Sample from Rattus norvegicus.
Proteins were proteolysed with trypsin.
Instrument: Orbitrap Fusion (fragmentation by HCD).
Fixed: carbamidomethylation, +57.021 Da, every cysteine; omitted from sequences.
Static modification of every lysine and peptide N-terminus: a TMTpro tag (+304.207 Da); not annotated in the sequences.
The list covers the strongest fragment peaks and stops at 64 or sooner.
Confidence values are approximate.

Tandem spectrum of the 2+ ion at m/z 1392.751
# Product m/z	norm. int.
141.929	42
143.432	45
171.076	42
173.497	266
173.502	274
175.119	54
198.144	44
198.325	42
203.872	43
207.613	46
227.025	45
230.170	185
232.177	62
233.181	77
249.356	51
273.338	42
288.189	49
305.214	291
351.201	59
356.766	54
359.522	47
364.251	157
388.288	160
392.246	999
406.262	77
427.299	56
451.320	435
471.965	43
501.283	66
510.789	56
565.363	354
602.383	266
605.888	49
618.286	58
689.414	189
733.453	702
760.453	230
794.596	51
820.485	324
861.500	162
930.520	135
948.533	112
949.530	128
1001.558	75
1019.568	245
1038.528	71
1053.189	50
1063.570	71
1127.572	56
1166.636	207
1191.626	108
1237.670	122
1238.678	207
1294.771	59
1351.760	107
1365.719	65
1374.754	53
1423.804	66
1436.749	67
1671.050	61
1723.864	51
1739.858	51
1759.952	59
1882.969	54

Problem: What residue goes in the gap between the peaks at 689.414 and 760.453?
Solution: Taking the difference yields 71.039, in agreement with alanine (A), residue mass 71.037.

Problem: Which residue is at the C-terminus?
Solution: Lysine (K).

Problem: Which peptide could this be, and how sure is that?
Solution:
1. SPLSATSAFAIATAGANESPANK: 0.99

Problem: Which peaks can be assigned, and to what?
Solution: 305.214 intact tag, 364.251 a1, 392.246 b1, 451.320 y1, 565.363 y2, 602.383 b3, 689.414 b4, 733.453 y4, 760.453 b5, 820.485 y5, 861.500 b6, 930.520 b7-H2O, 948.533 b7, 949.530 y6, 1001.558 b8-H2O, 1019.568 b8, 1063.570 y7, 1166.636 b9, 1191.626 y9, 1237.670 b10